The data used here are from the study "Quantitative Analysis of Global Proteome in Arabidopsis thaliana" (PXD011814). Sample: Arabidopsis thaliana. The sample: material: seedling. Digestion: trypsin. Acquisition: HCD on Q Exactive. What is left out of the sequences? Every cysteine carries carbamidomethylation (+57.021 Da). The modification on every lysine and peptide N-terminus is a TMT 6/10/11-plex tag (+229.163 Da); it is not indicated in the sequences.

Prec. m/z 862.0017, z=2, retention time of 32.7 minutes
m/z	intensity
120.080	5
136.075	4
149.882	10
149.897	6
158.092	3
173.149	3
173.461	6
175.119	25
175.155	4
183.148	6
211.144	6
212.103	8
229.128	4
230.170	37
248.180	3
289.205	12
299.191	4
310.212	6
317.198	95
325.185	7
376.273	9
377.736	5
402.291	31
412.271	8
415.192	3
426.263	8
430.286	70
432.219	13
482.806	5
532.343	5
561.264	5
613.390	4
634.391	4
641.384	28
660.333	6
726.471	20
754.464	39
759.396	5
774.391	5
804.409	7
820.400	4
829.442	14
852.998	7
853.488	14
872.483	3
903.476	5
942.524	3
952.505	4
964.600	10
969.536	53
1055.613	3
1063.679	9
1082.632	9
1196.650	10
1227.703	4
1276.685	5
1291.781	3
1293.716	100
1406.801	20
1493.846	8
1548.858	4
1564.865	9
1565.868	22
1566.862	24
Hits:
- SLPNLPLVVEDAAR: 99%
Mods: only the fixed ones
Formula: C74[13C]4H132N19[15N]O23
Error: +0.6 ppm
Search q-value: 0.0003
Neutral mass: 1721.989 Da
Annotation:
120.080	5	none
136.075	4	none
149.882	10	none
149.897	6	none
158.092	3	y1-NH3
173.149	3	none
173.461	6	none
175.119	25	y1
175.155	4	none
183.148	6	LP-CO internal
211.144	6	LP internal
212.103	8	PN internal
229.128	4	y2-NH3
230.170	37	cleaved tag
248.180	3	none
289.205	12	a1
299.191	4	none
310.212	6	PLV internal
317.198	95	b1
325.185	7	LPN internal
376.273	9	none
377.736	5	none
402.291	31	a2
412.271	8	b2-H2O
415.192	3	y4-NH3
426.263	8	none
430.286	70	b2
432.219	13	y4
482.806	5	none
532.343	5	none
561.264	5	y5
613.390	4	a4
634.391	4	PNLPLV internal
641.384	28	b4
660.333	6	y6
726.471	20	a5
754.464	39	b5
759.396	5	y7
774.391	5	none
804.409	7	none
820.400	4	none
829.442	14	none
852.998	7	precursor-H2O^2
853.488	14	precursor-NH3^2
872.483	3	y8
903.476	5	none
942.524	3	none
952.505	4	y9-NH3
964.600	10	b7
969.536	53	y9
1055.613	3	none
1063.679	9	b8
1082.632	9	y10
1196.650	10	y11
1227.703	4	none
1276.685	5	y12-NH3
1291.781	3	b10
1293.716	100	y12
1406.801	20	b11
1493.846	8	none
1548.858	4	b13
1564.865	9	none
1565.868	22	none
1566.862	24	none